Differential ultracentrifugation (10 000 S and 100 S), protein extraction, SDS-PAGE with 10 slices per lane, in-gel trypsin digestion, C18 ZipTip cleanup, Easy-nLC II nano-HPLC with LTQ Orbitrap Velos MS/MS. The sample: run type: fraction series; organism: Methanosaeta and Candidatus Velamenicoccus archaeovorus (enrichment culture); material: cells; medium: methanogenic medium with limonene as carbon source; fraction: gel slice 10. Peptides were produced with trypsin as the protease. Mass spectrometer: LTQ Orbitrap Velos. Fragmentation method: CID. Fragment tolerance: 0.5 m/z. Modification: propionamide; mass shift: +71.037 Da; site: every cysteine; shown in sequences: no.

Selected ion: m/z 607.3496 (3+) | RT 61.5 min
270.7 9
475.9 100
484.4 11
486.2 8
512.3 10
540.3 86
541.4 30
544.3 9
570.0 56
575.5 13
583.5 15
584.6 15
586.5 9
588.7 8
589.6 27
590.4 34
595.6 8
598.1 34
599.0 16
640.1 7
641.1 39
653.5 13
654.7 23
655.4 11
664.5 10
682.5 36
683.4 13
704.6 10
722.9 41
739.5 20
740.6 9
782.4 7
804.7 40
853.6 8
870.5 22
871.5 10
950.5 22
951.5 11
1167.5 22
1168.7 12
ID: LVSLVAVGMPAEIPAPQK
Match probability: 99%
Mods: none
Molecular formula: C83H142N20O23S
Monoisotopic mass: 1819.0277 Da
Matched intensity: 71%
Precursor neutral mass: 1819.027 Da
Annotation:
270.7: y5++
475.9: y9++
484.4: b10++ or a5
512.3: b5
540.3: y5
570.0: y11++
575.5: b12-H2O++
583.5: b6
641.1: b13++
653.5: y6
654.7: y13++
664.5: b7-H2O
682.5: b7
683.4: b7 13C
704.6: y14++
739.5: b8
740.6: b8 13C
782.4: y7
804.7: y16++
853.6: y8
870.5: b9
871.5: b9 13C
950.5: y9
951.5: y9 13C
1167.5: b12
1168.7: b12 13C